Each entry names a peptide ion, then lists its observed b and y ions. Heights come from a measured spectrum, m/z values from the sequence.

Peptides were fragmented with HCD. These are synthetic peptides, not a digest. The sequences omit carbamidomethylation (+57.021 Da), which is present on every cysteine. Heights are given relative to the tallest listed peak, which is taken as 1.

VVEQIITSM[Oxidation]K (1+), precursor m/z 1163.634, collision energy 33
147.11/0.03 (y1)
199.14/0.18 (b2)
294.15/0.13 (y2)
328.19/0.18 (b3)
381.18/0.18 (y3)
456.25/0.83 (b4)
482.23/0.65 (y4)
569.33/1.00 (b5)
595.31/0.52 (y5)
682.41/0.38 (b6)
708.40/0.13 (y6)
783.46/0.12 (b7)
836.45/0.06 (y7)
870.49/0.04 (b8)
965.50/0.05 (y8)

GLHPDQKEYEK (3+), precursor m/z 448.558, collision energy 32
147.11/0.48 (y1)
171.11/0.08 (b2)
260.63/0.01 (b5(2+))
276.16/0.19 (y2)
308.17/1.00 (b3)
348.68/0.07 (y5(2+))
412.71/0.12 (y6(2+))
439.22/0.34 (y3)
453.23/0.03 (b8(2+))
470.22/0.09 (y7(2+))
518.75/0.76 (y8(2+))
520.25/0.54 (b5)
534.76/0.03 (b9(2+))
568.26/0.44 (y4)
587.28/0.21 (y9(2+))
599.28/0.03 (b10(2+))
648.31/0.09 (b6)
696.36/0.15 (y5)
776.40/0.02 (b7)
824.41/0.10 (y6)
939.44/0.16 (y7)
1036.49/0.09 (y8)

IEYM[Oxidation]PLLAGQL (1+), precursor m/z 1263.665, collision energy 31
243.13/0.14 (b2)
406.20/0.23 (b3)
553.23/0.37 (b4)
650.29/0.25 (b5)
711.44/1.00 (y7)
763.37/0.45 (b6)
876.45/0.24 (b7)
947.49/0.23 (b8)

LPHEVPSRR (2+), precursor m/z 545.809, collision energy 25
175.12/0.23 (y1)
211.14/0.03 (b2)
348.20/0.04 (b3)
440.74/1.00 (y7(2+))
477.25/0.08 (b4)
489.27/0.23 (y8(2+))
515.30/0.11 (y4)
576.31/0.06 (b5)
614.37/0.10 (y5)
743.42/0.05 (y6)
760.40/0.02 (b7)
880.47/0.05 (y7)
916.50/0.14 (b8)

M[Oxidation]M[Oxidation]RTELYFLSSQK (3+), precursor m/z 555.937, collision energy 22
147.11/0.08 (y1)
275.17/0.02 (y2)
281.66/0.07 (y5(2+))
341.14/0.26 (b5(2+))
355.20/0.32 (y6(2+))
362.20/0.16 (y3)
397.68/0.46 (b6(2+))
436.73/0.24 (y7(2+))
449.24/0.70 (y4)
479.21/0.59 (b7(2+))
493.27/0.08 (y8(2+))
552.75/0.54 (b8(2+))
562.32/0.94 (y5)
609.29/0.19 (b9(2+))
652.80/0.10 (b10(2+))
681.27/0.24 (b5)
686.37/0.04 (y11(2+))
709.39/1.00 (y6)
794.35/0.55 (b6)
872.45/0.44 (y7)
957.42/0.46 (b7)
985.54/0.03 (y8)
1104.49/0.17 (b8)

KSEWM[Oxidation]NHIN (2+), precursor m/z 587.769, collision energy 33
133.06/0.20 (y1)
216.13/0.10 (b2)
246.14/0.23 (y2)
345.18/0.07 (b3)
383.20/0.12 (y3)
415.68/0.01 (y6(2+))
465.20/1.00 (b7(2+))
497.25/0.08 (y4)
521.74/0.26 (b8(2+))
531.26/0.07 (b4)
644.28/0.07 (y5)
678.29/0.02 (b5)
792.33/0.07 (b6)
830.36/0.08 (y6)
929.39/0.32 (b7)
959.40/0.06 (y7)
1046.44/0.17 (y8)

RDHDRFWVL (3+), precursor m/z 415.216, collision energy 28
132.10/0.24 (y1)
205.10/0.02 (b3(2+))
231.17/0.03 (y2)
272.14/0.07 (b2)
340.66/0.11 (b5(2+))
409.19/0.01 (b3)
414.20/0.19 (b6(2+))
507.24/1.00 (b7(2+))
524.22/0.06 (b4)
556.77/0.33 (b8(2+))
835.45/0.01 (y6)
1013.47/0.01 (b7)

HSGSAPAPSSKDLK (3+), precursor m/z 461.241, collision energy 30
147.11/0.17 (y1)
225.10/0.10 (b2)
260.20/0.35 (y2)
269.12/0.17 (b6(2+))
304.64/0.04 (b7(2+))
387.72/0.43 (y7(2+))
440.19/1.00 (b5)
561.76/0.20 (b12(2+))
590.35/0.08 (y5)
608.28/0.39 (b7)
677.38/0.25 (y6)
774.44/0.59 (y7)
845.47/0.06 (y8)
942.53/0.07 (y9)

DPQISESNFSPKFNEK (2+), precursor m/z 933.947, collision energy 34
147.11/0.09 (y1)
213.09/0.17 (b2)
276.16/0.06 (y2)
341.15/1.00 (b3)
390.20/0.23 (y3)
454.23/0.30 (b4)
537.27/0.30 (y4)
541.26/0.09 (b5)
599.30/0.05 (y10(2+))
665.36/0.06 (y5)
670.30/0.04 (b6)
707.34/0.03 (y12(2+))
757.34/0.03 (b7)
762.41/0.76 (y6)
763.88/0.04 (y13(2+))
827.91/0.02 (y14(2+))
849.45/0.31 (y7)
876.43/0.19 (y15(2+))
996.51/0.13 (y8)
1018.45/0.02 (b9)
1110.56/0.09 (y9)
1197.59/0.17 (y10)
1326.63/0.07 (y11)
1413.66/0.32 (y12)
1526.75/0.05 (y13)

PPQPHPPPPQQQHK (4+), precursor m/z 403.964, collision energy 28
147.11/0.11 (y1)
195.11/0.12 (b2)
270.65/0.05 (y4(2+))
279.15/0.45 (b5(2+))
284.17/0.19 (y2)
323.17/0.14 (b3)
327.67/0.62 (b6(2+))
352.86/0.68 (y9(3+))
376.20/0.80 (b7(2+))
383.20/0.08 (y6(2+))
412.23/0.11 (y3)
420.22/0.14 (b4)
424.72/0.20 (b8(2+))
430.89/0.07 (y11(3+))
431.73/0.35 (y7(2+))
473.58/0.19 (y12(3+))
480.26/0.74 (y8(2+))
505.93/0.45 (y13(3+))
528.78/0.72 (y9(2+))
537.28/0.12 (b10(2+))
540.29/0.19 (y4)
557.28/1.00 (b5)
645.84/0.14 (y11(2+))
668.35/0.09 (y5)
765.40/0.24 (y6)
862.45/0.14 (y7)
1056.56/0.11 (y9)

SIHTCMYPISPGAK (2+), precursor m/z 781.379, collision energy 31
147.11/0.24 (y1)
218.15/0.07 (y2)
275.17/0.05 (y3)
338.18/0.39 (b3)
372.22/1.00 (y4)
439.23/0.04 (b4)
459.26/0.37 (y5)
599.26/0.07 (b5)
669.39/0.43 (y7)
672.81/0.36 (b12(2+))
681.32/0.53 (y12(2+))
832.46/0.17 (y8)
893.36/0.26 (b7)
963.50/0.06 (y9)
1103.50/0.07 (b9)
1123.53/0.23 (y10)
1224.58/0.36 (y11)

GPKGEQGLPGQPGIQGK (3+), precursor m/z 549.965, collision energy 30
147.11/0.06 (y1)
155.08/0.10 (b2)
204.13/0.05 (y2)
283.18/0.05 (b3)
300.18/0.12 (y6(2+))
327.66/0.06 (b7(2+))
332.19/0.05 (y3)
340.20/0.02 (b4)
364.21/0.01 (y7(2+))
384.21/0.05 (b8(2+))
432.73/0.09 (b9(2+))
441.25/1.00 (y9(2+))
469.24/0.03 (b5)
502.30/0.02 (y5)
525.27/0.03 (b11(2+))
597.30/0.09 (b6)
599.35/0.73 (y6)
654.32/0.53 (b7)
727.41/0.04 (y7)
767.40/0.56 (b8)
784.43/0.11 (y8)
864.46/0.02 (b9)
881.48/0.69 (y9)
1049.54/0.03 (b11)

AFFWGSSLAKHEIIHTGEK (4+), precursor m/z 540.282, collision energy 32
147.11/0.19 (y1)
219.11/0.28 (b2)
333.18/0.07 (y3)
366.18/0.04 (b3)
434.22/0.12 (y4)
459.26/0.05 (y12(3+))
488.27/0.05 (y13(3+))
532.28/0.17 (y9(2+))
536.29/0.31 (y15(3+))
571.28/0.16 (y5)
596.33/0.07 (y10(2+))
598.32/0.21 (y16(3+))
631.85/0.07 (y11(2+))
647.34/0.10 (y17(3+))
671.34/0.06 (b18(3+))
684.37/0.09 (y6)
688.39/0.07 (y12(2+))
696.36/0.10 (y18(3+))
731.90/0.16 (y13(2+))
775.42/0.18 (y14(2+))
797.45/0.13 (y7)
803.93/1.00 (y15(2+))
896.97/0.21 (y16(2+))
926.49/0.13 (y8)
1063.55/0.16 (y9)